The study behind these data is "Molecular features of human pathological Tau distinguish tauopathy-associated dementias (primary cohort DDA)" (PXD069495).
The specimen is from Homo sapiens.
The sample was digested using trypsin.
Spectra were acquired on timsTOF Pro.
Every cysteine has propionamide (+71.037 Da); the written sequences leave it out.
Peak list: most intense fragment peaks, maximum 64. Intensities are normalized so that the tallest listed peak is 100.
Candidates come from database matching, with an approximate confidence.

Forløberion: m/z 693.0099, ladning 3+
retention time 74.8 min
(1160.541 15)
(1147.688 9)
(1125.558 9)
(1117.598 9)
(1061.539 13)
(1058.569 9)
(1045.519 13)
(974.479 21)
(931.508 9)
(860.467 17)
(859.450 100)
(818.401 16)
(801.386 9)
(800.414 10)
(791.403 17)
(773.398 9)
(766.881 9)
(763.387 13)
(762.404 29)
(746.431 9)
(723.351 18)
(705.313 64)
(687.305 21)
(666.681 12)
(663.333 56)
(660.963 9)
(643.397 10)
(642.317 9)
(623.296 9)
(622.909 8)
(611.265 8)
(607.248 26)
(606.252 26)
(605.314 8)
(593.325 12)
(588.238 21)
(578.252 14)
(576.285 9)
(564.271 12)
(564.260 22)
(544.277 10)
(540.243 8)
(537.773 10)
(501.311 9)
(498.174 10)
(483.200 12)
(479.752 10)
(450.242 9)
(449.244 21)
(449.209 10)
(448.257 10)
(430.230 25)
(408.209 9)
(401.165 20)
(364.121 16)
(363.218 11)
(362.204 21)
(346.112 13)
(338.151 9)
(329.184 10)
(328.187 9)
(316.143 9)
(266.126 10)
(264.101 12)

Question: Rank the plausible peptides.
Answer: SM(ox)EIEVLVDADPVVDSSQK [high, 99%]

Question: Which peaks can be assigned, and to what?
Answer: 859.450 (y8), 705.313 (b6), 663.333 (y6), 762.404 (y7), 606.252 (b5), 430.230 (y8 2+), 564.260 (y5), 588.238 (b5-H2O), 362.204 (y3), 449.244 (y4), 687.305 (b6-H2O), 974.479 (y9), 401.165 (internal VDAD), 364.121 (b3), 818.401 (b7), 1160.541 (y11), 578.252 (a5), 1045.519 (y10), 346.112 (b3-H2O), 328.187 (internal LVD)

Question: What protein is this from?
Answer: Cytosolic acyl coenzyme A thioester hydrolase (ACOT7, O00154), residues 303 to 321.